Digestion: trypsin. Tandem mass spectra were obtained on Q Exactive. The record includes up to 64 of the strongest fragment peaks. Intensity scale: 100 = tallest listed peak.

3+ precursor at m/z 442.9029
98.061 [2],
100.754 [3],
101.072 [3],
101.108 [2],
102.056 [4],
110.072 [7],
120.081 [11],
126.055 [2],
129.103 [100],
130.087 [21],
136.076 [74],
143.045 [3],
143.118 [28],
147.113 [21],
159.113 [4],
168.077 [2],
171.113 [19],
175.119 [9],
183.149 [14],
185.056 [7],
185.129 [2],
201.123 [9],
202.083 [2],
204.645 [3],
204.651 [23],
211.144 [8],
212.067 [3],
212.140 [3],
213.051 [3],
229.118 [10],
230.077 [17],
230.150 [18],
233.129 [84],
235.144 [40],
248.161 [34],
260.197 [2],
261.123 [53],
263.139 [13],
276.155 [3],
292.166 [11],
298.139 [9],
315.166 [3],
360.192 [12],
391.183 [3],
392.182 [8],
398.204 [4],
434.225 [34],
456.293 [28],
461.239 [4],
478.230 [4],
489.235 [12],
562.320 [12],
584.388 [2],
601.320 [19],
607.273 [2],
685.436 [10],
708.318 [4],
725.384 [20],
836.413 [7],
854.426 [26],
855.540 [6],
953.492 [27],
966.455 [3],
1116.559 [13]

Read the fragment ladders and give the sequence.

The precursor sits at m/z 442.9029 with charge 3+, so the neutral mass is 1325.687 Da.

y-ion ladder, read starting at the C-terminus, from H2O plus a proton (19.018):
y1 147.113: +128.095 = K
y2 248.161: +101.048 = T
y? 434.225: +186.064 = possibly W, or A + D, or E + G (order not shown)
y? 562.320: +128.095 = K
y? 725.384: +163.064 = Y
y? 854.426: +129.042 = E
y? 953.492: +99.066 = V
y? 1116.559: +163.067 = Y
Last y -> MH+ (whole peptide): 210.14 = possibly L/I + P (order not shown)

The steps fix [210.14 Da]YVEYK[186.064 Da]TK, where a mass stands for residues that they leave open.

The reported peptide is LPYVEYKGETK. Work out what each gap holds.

The gap of 210.14 is LP, calculated 210.137.
The gap of 186.064 is GE, calculated 186.064.
Peptide mass: 1325.687 Da (calculated).

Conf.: almost certain
Peaks accounted for:
* 147.113 = y1+
* 248.161 = y2+
* 434.225 = y4+
* 562.320 = y5+
* 725.384 = y6+
* 854.426 = y7+
* 953.492 = y8+
* 1116.559 = y9+
* 211.144 = b2+
* 129.103 = y1-H2O+
* 130.087 = y1-NH3+
* 230.150 = y2-H2O+
* 836.413 = y7-H2O+
* 183.149 = a2+
* 315.166 = internal KGE
* 360.192 = internal PYV
* 392.182 = internal YVE
* 478.230 = internal EYKG
* 489.235 = internal PYVE
* 101.108 = imm(K)
* 102.056 = imm(E)
* 136.076 = imm(Y)